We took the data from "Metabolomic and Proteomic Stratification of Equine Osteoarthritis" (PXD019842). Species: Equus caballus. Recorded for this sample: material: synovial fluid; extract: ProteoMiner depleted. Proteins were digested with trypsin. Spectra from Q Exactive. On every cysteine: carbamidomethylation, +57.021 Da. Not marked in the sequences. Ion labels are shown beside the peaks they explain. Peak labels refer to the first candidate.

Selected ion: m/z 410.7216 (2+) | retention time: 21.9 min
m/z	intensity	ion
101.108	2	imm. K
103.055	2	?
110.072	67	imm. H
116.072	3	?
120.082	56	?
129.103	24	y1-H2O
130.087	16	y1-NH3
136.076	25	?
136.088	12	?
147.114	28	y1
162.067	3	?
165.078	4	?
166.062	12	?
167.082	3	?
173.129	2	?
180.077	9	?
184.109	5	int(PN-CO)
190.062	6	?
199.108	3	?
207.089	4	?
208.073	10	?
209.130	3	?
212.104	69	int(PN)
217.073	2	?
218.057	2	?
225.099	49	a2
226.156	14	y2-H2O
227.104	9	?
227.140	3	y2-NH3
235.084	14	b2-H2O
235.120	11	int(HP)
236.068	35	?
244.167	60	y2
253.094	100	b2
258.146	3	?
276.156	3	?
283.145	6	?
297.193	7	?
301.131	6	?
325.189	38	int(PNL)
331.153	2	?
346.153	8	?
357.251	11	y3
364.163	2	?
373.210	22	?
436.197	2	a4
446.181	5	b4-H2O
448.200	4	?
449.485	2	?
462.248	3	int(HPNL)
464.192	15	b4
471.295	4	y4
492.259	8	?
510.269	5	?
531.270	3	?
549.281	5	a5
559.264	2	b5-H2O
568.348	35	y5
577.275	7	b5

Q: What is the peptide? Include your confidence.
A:
1. DHPNLPK: 0.99

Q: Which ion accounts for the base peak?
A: It is b2 at m/z 253.094: the first 2 residues (DH), charge 1+.

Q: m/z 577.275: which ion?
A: m/z 577.275 represents b5, namely the first 5 residues (DHPNL), charge 1+.

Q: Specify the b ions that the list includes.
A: b2, b4 and b5.

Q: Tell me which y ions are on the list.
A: y1, y2, y3, y4 and y5.